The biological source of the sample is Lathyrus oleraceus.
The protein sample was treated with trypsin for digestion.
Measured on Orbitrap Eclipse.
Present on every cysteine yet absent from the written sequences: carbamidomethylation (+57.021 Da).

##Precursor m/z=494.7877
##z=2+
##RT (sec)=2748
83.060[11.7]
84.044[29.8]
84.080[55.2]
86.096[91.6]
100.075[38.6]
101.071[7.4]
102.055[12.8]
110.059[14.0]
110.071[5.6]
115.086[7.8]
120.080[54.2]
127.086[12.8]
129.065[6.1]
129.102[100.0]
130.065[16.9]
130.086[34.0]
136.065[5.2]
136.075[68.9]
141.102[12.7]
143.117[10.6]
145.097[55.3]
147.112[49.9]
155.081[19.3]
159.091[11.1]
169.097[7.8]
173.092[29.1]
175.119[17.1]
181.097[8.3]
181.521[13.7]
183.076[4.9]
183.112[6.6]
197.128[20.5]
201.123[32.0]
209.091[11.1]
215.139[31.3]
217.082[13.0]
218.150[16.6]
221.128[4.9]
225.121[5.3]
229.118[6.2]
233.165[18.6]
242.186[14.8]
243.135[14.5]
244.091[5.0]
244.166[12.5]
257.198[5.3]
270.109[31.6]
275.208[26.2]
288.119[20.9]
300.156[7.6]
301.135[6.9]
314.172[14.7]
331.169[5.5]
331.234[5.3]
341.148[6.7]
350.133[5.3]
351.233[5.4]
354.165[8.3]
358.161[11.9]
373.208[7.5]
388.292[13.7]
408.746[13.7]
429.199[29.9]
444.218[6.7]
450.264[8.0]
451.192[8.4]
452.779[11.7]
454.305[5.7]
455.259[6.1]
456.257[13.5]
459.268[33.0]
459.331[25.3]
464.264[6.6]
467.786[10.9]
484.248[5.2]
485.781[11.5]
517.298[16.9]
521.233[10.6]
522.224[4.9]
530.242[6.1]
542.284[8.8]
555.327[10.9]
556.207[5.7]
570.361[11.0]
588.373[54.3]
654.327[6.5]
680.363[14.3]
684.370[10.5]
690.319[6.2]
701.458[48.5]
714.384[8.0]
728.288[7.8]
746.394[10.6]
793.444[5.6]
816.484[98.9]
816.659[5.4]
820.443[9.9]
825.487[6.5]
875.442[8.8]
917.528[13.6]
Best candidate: ASEIEALKK
Assignment confidence: very strong
Modifications: none
Elemental formula: C43H77N11O15
Theoretical neutral mass: 987.5601 Da
Error: +0.8 ppm
Intensity explained: 39%
Bond coverage: 7 of 8
Source protein: WEB family protein (KIW84_020173, A0A9D4Y8Y1)
Species: Pisum sativum
Precursor neutral mass: 987.561 Da
Order not fixed by the main ion series: S2-E3
Labelled peaks: 147.112 [y1] | 275.208 [y2] | 388.292 [y3] | 459.331 [y4] | 588.373 [y5] | 701.458 [y6] | 351.233 [y6²⁺] | 917.528 [y8] | 459.268 [y8²⁺] | 288.119 [b3] | 530.242 [b5] | 129.102 [y1-H2O] | 130.086 [y1-NH3] | 257.198 [y2-H2O] | 570.361 [y5-H2O] | 450.264 [y8-H2O²⁺] | 270.109 [b3-H2O] | 485.781 [prec-H2O²⁺] | 314.172 [int IEA] | 84.044 [immonium E-H2O] | 84.080 [immonium K-NH3] | 86.096 [immonium L/I] | 102.055 [immonium E]